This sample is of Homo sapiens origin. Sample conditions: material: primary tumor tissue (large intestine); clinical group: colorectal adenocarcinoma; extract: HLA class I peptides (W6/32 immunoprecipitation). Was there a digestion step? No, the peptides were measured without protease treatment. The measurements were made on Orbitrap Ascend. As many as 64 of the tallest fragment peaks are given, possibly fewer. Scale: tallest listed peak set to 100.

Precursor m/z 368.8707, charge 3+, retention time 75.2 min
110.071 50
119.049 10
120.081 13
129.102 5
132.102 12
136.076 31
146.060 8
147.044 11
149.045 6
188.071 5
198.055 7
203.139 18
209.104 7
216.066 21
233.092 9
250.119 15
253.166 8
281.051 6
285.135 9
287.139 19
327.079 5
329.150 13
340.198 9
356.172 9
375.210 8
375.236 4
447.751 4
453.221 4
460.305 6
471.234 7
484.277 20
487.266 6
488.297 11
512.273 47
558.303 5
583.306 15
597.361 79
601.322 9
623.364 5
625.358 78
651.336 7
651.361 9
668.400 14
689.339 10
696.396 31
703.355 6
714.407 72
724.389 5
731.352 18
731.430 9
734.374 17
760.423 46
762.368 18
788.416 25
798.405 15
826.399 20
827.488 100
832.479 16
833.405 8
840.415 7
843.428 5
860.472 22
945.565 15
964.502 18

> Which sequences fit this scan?
1) NYLRAFHAL	very high, 99%

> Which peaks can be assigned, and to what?
110.07: imm. H, 120.08: imm. F, 132.10: y1, 136.08: imm. Y, 203.14: y2, 250.12: a2, 340.20: y3, 356.17: internal AFH, 487.27: y4, 488.30: internal LRAF, 512.27: internal RAFH, 558.30: y5, 714.41: y6, 827.49: y7

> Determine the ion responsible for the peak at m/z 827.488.
What appears at m/z 827.488 is y7, namely the last 7 residues (LRAFHAL), charge 1+.